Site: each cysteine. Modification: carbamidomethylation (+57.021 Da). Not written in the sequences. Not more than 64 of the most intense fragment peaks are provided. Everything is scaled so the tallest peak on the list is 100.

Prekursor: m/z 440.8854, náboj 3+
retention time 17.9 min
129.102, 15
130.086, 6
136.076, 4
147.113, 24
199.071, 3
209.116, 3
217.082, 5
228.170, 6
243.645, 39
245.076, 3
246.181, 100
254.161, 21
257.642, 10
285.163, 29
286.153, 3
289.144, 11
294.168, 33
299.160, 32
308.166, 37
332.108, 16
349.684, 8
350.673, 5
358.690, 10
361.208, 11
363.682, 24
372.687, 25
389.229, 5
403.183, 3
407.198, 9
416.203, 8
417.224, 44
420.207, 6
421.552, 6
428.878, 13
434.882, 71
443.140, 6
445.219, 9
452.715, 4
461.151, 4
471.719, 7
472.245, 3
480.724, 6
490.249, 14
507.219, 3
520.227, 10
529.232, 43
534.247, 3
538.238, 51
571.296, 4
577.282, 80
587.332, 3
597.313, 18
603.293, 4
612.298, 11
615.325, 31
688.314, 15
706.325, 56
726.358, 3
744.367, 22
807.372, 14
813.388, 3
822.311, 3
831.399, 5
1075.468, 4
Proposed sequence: PRYPTESEDVK (99%)
PTMs: none
Monoisotopic mass: 1319.6357 Da
Bond coverage: 10 of 10
Order taken from the database: none
Fragment matches:
129.102	y1-H2O
130.086	y1-NH3
136.076	Imm-Y
147.113	y1
199.071	ES-H2O internal
209.116	b3^2+
217.082	ES internal
228.170	y2-H2O
245.076	ED internal
246.181	y2
254.161	b2
257.642	b4^2+
289.144	y5^2+
299.160	b5-H2O^2+
308.166	b5^2+
332.108	SED internal
361.208	y3
363.682	b6-H2O^2+
372.687	b6^2+
389.229	a3
407.198	b7-H2O^2+
416.203	b7^2+
417.224	b3
434.882	precursor-H2O^3+
452.715	y8^2+
461.151	ESED internal
471.719	b8-H2O^2+
472.245	y4-H2O
480.724	b8^2+
490.249	y4
529.232	b9-H2O^2+
534.247	y9^2+
538.238	b9^2+
577.282	y5
587.332	a5
597.313	b5-H2O
603.293	y10-H2O^2+
612.298	y10^2+
615.325	b5
688.314	y6-H2O
706.325	y6
726.358	b6-H2O
744.367	b6
807.372	y7
813.388	b7-H2O
831.399	b7
1075.468	b9

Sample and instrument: Conditions of this sample: run type: standard. MS/MS fragmentation: HCD. Source: synthetic peptides.